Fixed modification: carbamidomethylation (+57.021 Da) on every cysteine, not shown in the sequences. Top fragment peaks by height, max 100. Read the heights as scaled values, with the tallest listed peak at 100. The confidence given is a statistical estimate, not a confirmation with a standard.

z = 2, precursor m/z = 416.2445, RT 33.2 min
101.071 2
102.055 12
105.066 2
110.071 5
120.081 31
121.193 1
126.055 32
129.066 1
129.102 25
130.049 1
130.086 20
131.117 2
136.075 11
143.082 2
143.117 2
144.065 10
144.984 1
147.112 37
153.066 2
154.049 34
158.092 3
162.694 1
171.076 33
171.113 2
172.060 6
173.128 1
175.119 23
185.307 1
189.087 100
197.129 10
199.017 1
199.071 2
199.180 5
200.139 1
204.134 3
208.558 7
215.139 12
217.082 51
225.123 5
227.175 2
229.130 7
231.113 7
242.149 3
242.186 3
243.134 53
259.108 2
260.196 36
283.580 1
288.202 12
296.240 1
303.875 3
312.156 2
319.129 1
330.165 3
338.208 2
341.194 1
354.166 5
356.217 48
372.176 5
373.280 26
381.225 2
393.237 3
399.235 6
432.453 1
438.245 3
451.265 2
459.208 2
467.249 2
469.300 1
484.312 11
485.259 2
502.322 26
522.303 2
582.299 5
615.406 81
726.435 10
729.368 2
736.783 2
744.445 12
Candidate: SELELLK
Confidence: weak
Other possibilities: SELEILK (weak)
Assignments (best match): {"102.055": "imm(E)", "129.102": "y1-H2O+", "130.086": "y1-NH3+", "147.112": "y1+", "189.087": "a2+", "199.071": "b2-H2O+", "199.180": "internal LL-CO", "215.139": "internal EL-CO", "217.082": "b2+", "225.123": "internal EL-H2O", "227.175": "internal LL", "242.186": "y2-H2O+", "243.134": "internal EL", "260.196": "y2+", "312.156": "b3-H2O+", "330.165": "b3+", "338.208": "internal LEL-H2O", "354.166": "internal ELE-H2O", "356.217": "internal LEL", "372.176": "internal ELE", "373.280": "y3+", "459.208": "b4+", "469.300": "internal LELL", "484.312": "y4-H2O+", "485.259": "internal ELEL", "502.322": "y4+", "615.406": "y5+", "726.435": "y6-H2O+", "744.445": "y6+"}

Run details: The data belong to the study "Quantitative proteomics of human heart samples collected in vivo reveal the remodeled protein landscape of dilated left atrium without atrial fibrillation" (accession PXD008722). Organism: Homo sapiens. Experimental condition: material: right atrium biopsy; clinical group: mitral valve regurgitation; fraction: 11. For digestion, trypsin was used. Fragmentation by HCD; spectra measured on Q Exactive.